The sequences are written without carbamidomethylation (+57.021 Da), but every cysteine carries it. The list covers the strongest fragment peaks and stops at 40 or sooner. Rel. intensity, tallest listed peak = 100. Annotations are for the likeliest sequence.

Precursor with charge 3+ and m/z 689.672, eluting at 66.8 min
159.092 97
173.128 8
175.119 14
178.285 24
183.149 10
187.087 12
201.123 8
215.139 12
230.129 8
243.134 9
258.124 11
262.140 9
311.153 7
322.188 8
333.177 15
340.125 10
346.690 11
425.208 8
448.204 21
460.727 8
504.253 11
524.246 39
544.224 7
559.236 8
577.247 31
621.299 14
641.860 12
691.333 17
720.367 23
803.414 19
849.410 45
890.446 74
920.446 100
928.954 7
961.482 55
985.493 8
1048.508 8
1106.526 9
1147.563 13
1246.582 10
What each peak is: 920.446 [b9]; 159.092 [imm W]; 890.446 [y8]; 961.482 [y9]; 849.410 [b8]; 524.246 [b5]; 577.247 [y5]; 720.367 [b7]; 448.204 [y4]; 803.414 [y7]; 333.177 [y3]; 621.299 [b6]; 1147.563 [y10]; 215.139 [internal IE-CO]; 258.124 [internal AW]; 1246.582 [b12-H2O]; 340.125 [internal HSD]; 1106.526 [b10]; 262.140 [y2]; 243.134 [internal IE]; 425.208 [b8²⁺]; 173.128 [internal SI-CO]; 230.129 [internal AW-CO]; 460.727 [b9²⁺]; 559.236 [y5-H2O]; 322.188 [b3]; 201.123 [internal SI]; 311.153 [b6²⁺]
Sequence: ALHSDPVEAWASIIEDADK - 0.99
Mods: none | Molecular formula: C91H139N23O32 | Calculated monoisotopic mass: 2065.9956 Da | Share of listed intensity explained: 83% | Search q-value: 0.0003 | From protein: Respiratory nitrate reductase 1 alpha chain (narG, P09152) | Protein positions: 127-145 | Measured neutral mass: 2065.994 Da | Order taken from the database: A1-H3, S4-D5, D18-K19

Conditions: The sample comes from Escherichia coli. Sample details: run type: fraction series; strain: K12; material: affinity pull-down eluate from cell lysate; genotype: SPA-tagged nusG; treatment: anti-FLAG pull-down, bait NusG; extract: sulfo-SDA crosslinked tryptic peptides, peptide size exclusion fraction; fraction: SEC fraction 08. Protease: trypsin. Instrument for these spectra: Orbitrap Fusion Lumos.